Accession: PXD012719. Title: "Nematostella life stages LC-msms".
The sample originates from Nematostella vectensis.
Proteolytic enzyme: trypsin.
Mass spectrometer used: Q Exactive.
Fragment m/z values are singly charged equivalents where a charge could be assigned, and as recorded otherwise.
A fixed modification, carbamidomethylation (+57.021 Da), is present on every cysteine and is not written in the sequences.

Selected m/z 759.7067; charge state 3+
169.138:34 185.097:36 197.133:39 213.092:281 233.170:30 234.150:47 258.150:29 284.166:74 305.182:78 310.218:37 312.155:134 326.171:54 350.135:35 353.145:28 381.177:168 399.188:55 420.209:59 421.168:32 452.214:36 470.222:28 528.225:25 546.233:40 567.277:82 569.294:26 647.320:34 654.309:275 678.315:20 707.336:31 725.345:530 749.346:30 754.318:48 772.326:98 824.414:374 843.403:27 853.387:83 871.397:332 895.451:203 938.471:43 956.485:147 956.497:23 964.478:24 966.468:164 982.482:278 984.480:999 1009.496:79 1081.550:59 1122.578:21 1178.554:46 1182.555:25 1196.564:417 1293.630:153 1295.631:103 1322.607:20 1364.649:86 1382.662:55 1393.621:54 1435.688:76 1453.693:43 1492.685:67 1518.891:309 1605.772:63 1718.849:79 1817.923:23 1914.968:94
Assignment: EEMRPEVLPDVSAVASFDASK (confidence 0.99)
Theoretical neutral mass: 2276.0995 Da | Precursor mass error: -0.5 ppm | Explained intensity: 74% | Taxon: Nematostella vectensis
Marked peaks: [(984.480, "b8"), (725.345, "y7"), (1196.564, "b10"), (824.414, "y8"), (871.397, "b7"), (982.482, "y10"), (654.309, "y6"), (895.451, "y9"), (966.468, "b8-18"), (1293.630, "y13"), (956.485, "a8"), (312.155, "internal PDV"), (1295.631, "b11"), (772.326, "b6"), (1364.649, "b12-18"), (853.387, "b7-18"), (567.277, "y5"), (305.182, "y3"), (1435.688, "b13-18"), (420.209, "y4"), (1382.662, "b12"), (399.188, "internal PDVS"), (326.171, "internal PEV"), (754.318, "b6-18"), (1178.554, "b10-18"), (1453.693, "b13"), (546.233, "b4"), (350.135, "internal SFD"), (647.320, "y13(2+)"), (421.168, "internal ASFD"), (707.336, "y7-18"), (470.222, "internal PDVSA"), (843.403, "a7"), (569.294, "internal PDVSAV"), (528.225, "b4-18"), (964.478, "y10-18")]